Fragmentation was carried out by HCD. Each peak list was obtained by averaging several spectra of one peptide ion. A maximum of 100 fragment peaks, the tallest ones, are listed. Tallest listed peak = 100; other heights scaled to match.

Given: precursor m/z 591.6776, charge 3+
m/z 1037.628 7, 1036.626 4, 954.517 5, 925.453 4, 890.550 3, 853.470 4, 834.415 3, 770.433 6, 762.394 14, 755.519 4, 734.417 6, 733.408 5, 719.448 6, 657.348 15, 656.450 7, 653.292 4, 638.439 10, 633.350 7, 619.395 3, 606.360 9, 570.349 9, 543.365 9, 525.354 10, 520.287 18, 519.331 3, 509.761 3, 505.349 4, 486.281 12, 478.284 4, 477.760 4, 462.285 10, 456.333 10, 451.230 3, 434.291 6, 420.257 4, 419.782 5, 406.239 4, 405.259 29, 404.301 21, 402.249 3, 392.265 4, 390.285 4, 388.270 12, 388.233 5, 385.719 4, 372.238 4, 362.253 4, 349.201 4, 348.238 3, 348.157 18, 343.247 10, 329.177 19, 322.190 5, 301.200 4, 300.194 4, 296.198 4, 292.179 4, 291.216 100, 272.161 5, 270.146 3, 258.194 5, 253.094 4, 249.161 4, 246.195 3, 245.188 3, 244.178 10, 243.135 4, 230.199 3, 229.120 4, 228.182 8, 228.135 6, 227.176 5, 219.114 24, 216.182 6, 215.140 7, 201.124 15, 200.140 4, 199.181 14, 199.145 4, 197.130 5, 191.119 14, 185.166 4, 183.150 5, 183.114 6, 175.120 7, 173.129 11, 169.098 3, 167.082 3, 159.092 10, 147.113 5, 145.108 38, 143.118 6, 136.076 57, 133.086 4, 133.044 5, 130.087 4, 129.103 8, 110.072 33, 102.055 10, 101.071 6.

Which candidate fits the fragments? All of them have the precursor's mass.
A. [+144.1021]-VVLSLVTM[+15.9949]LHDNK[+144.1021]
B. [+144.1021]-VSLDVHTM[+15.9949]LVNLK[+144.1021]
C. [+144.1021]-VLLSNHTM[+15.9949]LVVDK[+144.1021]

(A)

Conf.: 99%
Peak identities:
- 110.07: imm. H
- 145.11: intact tag
- 216.18: a1
- 244.18: b1
- 291.22: y1
- 300.19: internal VLS
- 329.18: y4²⁺
- 343.25: b2
- 348.16: internal VTM[+15.9949]
- 385.72: y5²⁺
- 388.23: y2-NH3
- 405.26: y2
- 456.33: b3
- 477.76: y7-CH4SO²⁺
- 509.76: y7²⁺
- 520.29: y3
- 525.35: b4-H2O
- 543.37: b4
- 570.35: prec-CH4SO³⁺
- 638.44: b5-H2O
- 656.45: b5
- 657.35: y4
- 755.52: b6
- 770.43: y5
- 853.47: y6-CH4SO
- 954.52: y7-CH4SO